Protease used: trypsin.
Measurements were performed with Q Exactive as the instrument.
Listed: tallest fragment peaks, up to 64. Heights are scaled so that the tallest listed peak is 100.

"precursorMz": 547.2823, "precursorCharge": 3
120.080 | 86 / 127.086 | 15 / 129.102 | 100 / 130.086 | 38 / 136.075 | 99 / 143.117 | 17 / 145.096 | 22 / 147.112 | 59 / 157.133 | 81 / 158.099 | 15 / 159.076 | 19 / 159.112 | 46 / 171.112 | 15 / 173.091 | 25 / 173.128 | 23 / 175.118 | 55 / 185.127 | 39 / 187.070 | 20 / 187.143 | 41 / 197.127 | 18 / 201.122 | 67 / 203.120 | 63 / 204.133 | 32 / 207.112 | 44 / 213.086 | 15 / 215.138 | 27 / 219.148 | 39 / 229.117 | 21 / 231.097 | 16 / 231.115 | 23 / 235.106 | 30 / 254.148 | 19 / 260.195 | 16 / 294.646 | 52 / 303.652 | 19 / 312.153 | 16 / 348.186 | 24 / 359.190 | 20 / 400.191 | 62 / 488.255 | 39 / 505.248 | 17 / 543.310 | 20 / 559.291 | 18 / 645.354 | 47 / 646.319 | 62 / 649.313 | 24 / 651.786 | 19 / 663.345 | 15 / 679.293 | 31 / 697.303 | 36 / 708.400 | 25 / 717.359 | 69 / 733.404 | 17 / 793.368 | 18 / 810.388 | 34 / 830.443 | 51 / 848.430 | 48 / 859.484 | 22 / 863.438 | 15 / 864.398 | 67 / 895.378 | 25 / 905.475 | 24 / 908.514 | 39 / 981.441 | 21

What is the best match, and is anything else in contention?
HALNC[+57.0215]TILASAGQQR, probability 99%

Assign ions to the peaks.
717.359 [y7], 646.319 [y6], 175.118 [y1], 830.443 [y8], 488.255 [y4], 697.303 [b6], 810.388 [b7], 679.293 [b6-H2O], 793.368 [b7-NH3], 559.291 [y5]

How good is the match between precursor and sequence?
With a calculated m/z of 547.2826, the error comes to -0.6 ppm.

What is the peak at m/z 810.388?
m/z 810.388: b7, the first 7 residues (HALNCTI), charge 1+.